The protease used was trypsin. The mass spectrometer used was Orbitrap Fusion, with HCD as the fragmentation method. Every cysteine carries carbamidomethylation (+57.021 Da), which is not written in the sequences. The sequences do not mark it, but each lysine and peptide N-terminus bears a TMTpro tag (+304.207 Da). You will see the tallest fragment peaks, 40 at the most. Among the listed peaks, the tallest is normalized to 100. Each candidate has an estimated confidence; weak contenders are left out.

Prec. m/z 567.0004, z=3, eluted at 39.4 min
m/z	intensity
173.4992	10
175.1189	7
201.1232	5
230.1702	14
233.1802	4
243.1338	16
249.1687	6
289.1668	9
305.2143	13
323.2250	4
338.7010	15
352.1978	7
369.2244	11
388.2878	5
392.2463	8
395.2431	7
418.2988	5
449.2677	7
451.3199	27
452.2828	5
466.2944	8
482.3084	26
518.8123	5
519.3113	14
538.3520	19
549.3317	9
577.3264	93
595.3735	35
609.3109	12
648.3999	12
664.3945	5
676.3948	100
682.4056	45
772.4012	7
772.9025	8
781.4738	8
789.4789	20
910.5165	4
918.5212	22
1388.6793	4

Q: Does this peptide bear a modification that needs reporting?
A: Negative.

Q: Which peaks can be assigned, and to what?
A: 451.3199 (y1+ +K) | 538.3520 (y2+ +S) | 595.3735 (y3+ +G) | 682.4056 (y4+ +S) | 781.4738 (y5+ +V) | 910.5165 (y6+ +E) | 392.2463 (b1+ +S) | 449.2677 (b2+ +G) | 577.3264 (b3+ +Q) | 676.3948 (b4+ +V) | 789.4789 (b5+ +L) | 918.5212 (b6+ +E) | 664.3945 (y4-H2O+) | 549.3317 (a3+) | 648.3999 (a4+) | 243.1338 (int(LE)) | 305.2143 (whole tag)

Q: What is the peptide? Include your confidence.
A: SGQVLEVSGSK [firm, 99%]

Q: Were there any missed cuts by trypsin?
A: Missed cleavages: none.

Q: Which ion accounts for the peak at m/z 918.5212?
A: m/z 918.5212: b6+, the first 6 residues (SGQVLE), charge 1+.

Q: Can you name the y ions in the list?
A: y1, y2, y3, y4, y5 and y6.